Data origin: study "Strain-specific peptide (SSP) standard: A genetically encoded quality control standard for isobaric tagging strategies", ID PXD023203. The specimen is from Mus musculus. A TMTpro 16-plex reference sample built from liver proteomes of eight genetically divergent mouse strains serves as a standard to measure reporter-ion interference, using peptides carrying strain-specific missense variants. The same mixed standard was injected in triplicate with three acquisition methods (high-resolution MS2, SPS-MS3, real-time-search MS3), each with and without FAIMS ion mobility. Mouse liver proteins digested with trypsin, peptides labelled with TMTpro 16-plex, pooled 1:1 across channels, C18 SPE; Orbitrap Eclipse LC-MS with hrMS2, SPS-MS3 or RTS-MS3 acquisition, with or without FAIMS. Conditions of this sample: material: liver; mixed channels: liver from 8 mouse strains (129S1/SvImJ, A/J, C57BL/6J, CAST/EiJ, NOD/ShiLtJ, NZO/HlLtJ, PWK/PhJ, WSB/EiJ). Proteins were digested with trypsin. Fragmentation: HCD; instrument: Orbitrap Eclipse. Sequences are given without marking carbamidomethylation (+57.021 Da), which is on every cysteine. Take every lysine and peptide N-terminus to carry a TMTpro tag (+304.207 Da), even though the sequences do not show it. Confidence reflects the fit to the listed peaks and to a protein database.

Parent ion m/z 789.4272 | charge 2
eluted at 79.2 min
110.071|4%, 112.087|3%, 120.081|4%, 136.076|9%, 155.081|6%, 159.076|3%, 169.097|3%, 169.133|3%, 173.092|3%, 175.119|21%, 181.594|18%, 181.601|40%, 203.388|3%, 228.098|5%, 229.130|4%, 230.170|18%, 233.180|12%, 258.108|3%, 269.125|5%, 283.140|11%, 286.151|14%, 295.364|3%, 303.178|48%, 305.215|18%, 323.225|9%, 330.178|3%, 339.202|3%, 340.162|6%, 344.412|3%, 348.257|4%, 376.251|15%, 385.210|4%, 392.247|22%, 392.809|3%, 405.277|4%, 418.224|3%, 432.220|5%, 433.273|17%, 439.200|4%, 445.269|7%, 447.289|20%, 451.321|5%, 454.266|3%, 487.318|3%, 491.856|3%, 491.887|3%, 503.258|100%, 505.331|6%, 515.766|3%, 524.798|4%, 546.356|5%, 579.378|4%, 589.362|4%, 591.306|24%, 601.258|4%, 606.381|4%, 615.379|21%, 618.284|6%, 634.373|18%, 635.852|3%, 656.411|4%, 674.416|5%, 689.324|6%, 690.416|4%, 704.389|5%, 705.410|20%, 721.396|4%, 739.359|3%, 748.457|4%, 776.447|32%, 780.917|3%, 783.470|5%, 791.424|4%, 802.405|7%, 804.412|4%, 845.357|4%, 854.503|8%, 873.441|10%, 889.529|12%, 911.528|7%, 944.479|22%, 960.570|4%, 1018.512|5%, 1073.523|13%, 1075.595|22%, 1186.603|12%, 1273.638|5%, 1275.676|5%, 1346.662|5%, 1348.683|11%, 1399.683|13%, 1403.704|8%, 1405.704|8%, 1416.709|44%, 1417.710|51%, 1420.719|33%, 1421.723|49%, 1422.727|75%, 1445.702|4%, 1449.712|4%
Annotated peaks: y1 (175.119), y2 (303.178), y3 (432.220), y4 (503.258), y5 (618.284), y6 (689.324), y7 (802.405), y8 (873.441), y9 (944.479), y10 (1073.523), y11 (1186.603), b1 (392.247), b2 (505.331), b3 (634.373), b4 (705.410), b5 (776.447), b6 (889.529), b7 (960.570), b8 (1075.595), b10 (1275.676), y2-NH3 (286.151), y5-NH3 (601.258), b2-H2O (487.318), a3 (606.381), a5 (748.457), precursor-NH3²⁺ (780.917), internal ADA (258.108), internal LEAA (385.210), R-NH3 immonium (112.087), whole tag (305.215)
First choice: SLEAAIADAEQR
Conf.: 0.99
Modified residues: only the fixed ones; Theoretical neutral mass: 1576.8381 Da; Matched intensity: 39%; Bond coverage: 11 of 11; Precursor neutral mass: 1576.840 Da; Order taken from the database: none